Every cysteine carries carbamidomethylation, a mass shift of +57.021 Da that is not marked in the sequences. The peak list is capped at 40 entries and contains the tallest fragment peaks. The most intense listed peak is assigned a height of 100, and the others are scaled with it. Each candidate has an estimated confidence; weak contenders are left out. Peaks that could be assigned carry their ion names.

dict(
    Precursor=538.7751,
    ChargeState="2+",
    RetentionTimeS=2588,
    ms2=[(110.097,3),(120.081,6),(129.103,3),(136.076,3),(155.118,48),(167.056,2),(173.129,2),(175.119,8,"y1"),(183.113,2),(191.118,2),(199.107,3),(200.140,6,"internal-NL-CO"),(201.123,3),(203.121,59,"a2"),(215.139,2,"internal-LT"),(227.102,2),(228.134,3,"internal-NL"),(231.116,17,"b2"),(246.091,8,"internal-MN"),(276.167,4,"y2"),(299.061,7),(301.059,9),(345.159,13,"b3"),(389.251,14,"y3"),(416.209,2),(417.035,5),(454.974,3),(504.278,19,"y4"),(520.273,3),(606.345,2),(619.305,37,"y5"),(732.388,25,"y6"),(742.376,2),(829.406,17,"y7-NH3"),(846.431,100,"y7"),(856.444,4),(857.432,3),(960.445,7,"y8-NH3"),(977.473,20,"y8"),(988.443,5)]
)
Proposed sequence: VMNLDDLTR
Conf.: 0.99
Calculated monoisotopic mass: 1075.5332 Da
Mass error: +2.3 ppm
Share of listed intensity explained: 74%
Bond coverage: 8 of 8
Protein: Guanylate cyclase soluble subunit beta-1 (GUCY1B1, Q02153)
Residues: 327-335
Taxon: Homo sapiens

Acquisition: The biological source of the sample is Homo sapiens. MS/MS fragmentation: HCD.